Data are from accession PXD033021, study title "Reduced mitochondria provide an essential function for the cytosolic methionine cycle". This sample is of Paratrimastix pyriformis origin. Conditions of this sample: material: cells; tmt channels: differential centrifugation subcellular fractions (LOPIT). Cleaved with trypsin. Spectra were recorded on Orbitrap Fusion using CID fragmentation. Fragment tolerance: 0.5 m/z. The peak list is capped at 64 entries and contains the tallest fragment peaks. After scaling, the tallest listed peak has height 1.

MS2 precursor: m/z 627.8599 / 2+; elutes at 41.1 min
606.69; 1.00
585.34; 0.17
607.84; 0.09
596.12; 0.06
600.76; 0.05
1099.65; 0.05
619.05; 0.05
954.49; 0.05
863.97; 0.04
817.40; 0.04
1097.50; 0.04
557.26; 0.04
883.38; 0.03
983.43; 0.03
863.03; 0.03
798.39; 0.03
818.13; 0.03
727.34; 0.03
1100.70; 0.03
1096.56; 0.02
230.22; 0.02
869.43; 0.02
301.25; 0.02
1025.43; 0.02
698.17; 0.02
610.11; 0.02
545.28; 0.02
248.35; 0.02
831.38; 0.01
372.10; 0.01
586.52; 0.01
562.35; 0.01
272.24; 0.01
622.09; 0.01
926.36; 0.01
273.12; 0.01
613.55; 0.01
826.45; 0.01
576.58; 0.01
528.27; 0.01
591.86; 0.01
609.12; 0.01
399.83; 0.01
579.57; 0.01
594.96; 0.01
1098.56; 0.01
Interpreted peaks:
- y10+, 883.38
- y11+ +A, 954.49
- b4+, 557.26
- b6+ +AV, 727.34
- b7+ +A, 798.39
- b8+ +A, 869.43
- b10+ +GG, 983.43
Call: [TMT6plex]-AAGQAVAAGGPR
How sure: very likely
Other contenders: none found
Elemental formula: C50[13C]4H92N17[15N]O16
Theoretical neutral mass: 1253.7043 Da
Precursor mass error: +0.7 ppm
Backbone bonds with an ion: 7 of 11
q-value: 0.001
Termini: one end was not made by the enzyme
Order taken from the database: G3-Q4, A5-V6, P11-R12